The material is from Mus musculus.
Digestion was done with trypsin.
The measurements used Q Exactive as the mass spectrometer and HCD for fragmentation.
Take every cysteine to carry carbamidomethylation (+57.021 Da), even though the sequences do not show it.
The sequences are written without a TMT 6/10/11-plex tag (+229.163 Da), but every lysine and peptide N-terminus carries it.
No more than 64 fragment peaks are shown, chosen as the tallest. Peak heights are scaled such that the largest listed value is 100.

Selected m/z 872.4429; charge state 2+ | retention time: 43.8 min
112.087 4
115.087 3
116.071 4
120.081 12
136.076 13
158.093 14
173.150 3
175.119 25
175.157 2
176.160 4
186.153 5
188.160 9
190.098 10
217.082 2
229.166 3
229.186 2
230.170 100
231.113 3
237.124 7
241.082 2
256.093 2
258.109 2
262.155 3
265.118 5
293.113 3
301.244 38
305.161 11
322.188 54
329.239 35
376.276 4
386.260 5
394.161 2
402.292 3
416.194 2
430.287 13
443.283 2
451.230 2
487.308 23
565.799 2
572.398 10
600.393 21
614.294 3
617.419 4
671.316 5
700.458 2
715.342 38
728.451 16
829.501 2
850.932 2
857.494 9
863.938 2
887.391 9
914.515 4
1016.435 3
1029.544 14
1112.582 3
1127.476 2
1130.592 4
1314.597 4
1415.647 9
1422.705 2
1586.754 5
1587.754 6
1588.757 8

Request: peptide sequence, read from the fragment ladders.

At charge 2+, a precursor m/z of 872.4429 gives a neutral mass of 1742.871 Da.

y series, read from the C-terminus, beginning at water plus a proton (19.018):
y1 175.119: +156.101 = R
y2 322.188: +147.069 = F
y3 451.230: +129.042 = E
y4 614.294: +163.064 = Y
y5 715.342: +101.048 = T
y7 887.391: +172.049 = maybe D + G; order not shown
y8 1016.435: +129.044 = E
y? 1314.597: +298.162 = an open gap
y? 1415.647: +101.050 = T
From the last y ion to the whole peptide (MH+): 328.23 = V with the terminal +229.16

b ladder from the N-terminus, baseline proton = 1.007:
b1 329.239: +328.232 = V with the terminal +229.16
b2 430.287: +101.048 = T
b3 487.308: +57.021 = G
b4 600.393: +113.085 = L/I
b5 728.451: +128.058 = Q
b6 857.494: +129.043 = E
b7 914.515: +57.021 = G
b8 1029.544: +115.029 = possibly D
b9 1130.592: +101.048 = T
b11 1422.705: +292.113 = maybe E + Y; order not shown
Going from the last b ion to the whole peptide (MH+ minus water): 303.16 = maybe F + R; order not shown

Combined: VTGLQEG(115.029 Da)TYEFR. These steps give only the mass of each gap. Read L as L or I.

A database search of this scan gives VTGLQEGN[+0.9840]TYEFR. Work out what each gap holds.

Gap 115.029 -> N[+0.9840] (115.027)
Its calculated mass is 1742.868 Da, and the precursor gives 1742.871.

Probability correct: 0.99
Assignments:
immonium R-NH3: 112.087
immonium F: 120.081
immonium Y: 136.076
y1-NH3: 158.093
y1: 175.119
internal N[+0.9840]T: 217.082
cleaved tag: 230.170
internal TY-CO: 237.124
internal QE: 258.109
internal TY: 265.118
internal YE: 293.113
a1: 301.244
y2-NH3: 305.161
y2: 322.188
b1: 329.239
internal TYE: 394.161
a2: 402.292
b2: 430.287
y3: 451.230
b3: 487.308
a4: 572.398
b4: 600.393
y4: 614.294
a5: 700.458
y5: 715.342
b5: 728.451
a6: 829.501
b6: 857.494
y7: 887.391
b7: 914.515
y8: 1016.435
b8: 1029.544
b9-H2O: 1112.582
b9: 1130.592
y11: 1314.597
y12: 1415.647
b11: 1422.705